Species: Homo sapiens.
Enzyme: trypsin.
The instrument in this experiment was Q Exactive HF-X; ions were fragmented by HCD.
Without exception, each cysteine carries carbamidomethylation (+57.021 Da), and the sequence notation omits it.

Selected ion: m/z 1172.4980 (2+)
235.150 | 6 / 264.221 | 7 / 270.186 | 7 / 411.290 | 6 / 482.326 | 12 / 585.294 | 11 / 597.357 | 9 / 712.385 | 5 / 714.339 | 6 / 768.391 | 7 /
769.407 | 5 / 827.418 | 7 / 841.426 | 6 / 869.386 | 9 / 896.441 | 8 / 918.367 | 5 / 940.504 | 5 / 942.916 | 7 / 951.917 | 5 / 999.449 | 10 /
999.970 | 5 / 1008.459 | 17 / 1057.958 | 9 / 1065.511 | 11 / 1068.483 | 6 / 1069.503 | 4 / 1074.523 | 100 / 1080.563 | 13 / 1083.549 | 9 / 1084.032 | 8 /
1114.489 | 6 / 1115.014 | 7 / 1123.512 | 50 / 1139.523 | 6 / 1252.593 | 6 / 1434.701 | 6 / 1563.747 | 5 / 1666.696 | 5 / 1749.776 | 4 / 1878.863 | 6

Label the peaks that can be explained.
264.22,y2
270.19,b2
411.29,y3
482.33,y4
585.29,b5
597.36,y5
712.39,y6
714.34,b6
827.42,b7
841.43,y7
896.44,b8-H3PO4
918.37,b17-H3PO4++
940.50,y8
1068.48,b10-H3PO4
1080.56,y10-H3PO4
1123.51,prec-H3PO4++
1139.52,b11-H3PO4
1252.59,y12-H3PO4

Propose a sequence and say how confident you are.
1) K(+4)HEADELS(ph)GDAS(ph)VEDDAFIK(+4) [99%]

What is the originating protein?
SAFB-like transcription modulator (SLTM, Q9NWH9), residues 86 to 105.

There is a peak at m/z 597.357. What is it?
Ion: y5. m/z: 597.357. Corresponds to the last 5 residues (DAFIK), charge 1+.

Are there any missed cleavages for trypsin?
No, none.

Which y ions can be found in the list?
y2, y3, y4, y5, y6, y7 and y8.